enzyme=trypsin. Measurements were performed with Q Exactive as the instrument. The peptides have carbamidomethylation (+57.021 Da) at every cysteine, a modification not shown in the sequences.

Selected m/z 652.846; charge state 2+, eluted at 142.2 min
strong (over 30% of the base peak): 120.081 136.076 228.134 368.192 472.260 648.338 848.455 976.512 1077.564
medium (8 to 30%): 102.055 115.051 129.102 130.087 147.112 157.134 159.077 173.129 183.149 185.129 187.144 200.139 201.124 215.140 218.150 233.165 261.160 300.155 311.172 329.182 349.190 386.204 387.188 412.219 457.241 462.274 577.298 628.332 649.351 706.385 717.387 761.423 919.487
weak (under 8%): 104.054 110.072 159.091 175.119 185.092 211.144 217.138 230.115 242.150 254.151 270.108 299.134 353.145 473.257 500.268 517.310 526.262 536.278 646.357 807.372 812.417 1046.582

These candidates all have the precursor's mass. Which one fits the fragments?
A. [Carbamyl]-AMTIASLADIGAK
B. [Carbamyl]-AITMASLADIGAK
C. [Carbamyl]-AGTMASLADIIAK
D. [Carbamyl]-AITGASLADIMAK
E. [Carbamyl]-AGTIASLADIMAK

(D)
Matched b and y ions by option: 3 for A, 7 for B, 3 for C, 16 for D and 12 for E.

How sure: fairly confident, 90%
Annotation: {"104.054": "immonium M", "115.051": "b1", "129.102": "y1-H2O", "130.087": "y1-NH3", "147.112": "y1", "157.134": "internal LA-CO", "159.077": "internal TG", "185.129": "internal LA", "187.144": "internal IT-CO", "200.139": "a2", "201.124": "y2-NH3", "215.140": "internal IT", "218.150": "y2", "228.134": "b2", "230.115": "internal TGA", "300.155": "internal LAD", "311.172": "b3-H2O", "329.182": "b3", "349.190": "y3", "368.192": "b4-H2O", "386.204": "b4", "387.188": "internal SLAD", "457.241": "b5", "462.274": "y4", "526.262": "b6-H2O", "577.298": "y5", "648.338": "y6", "761.423": "y7", "848.455": "y8", "919.487": "y9", "976.512": "y10", "1077.564": "y11"}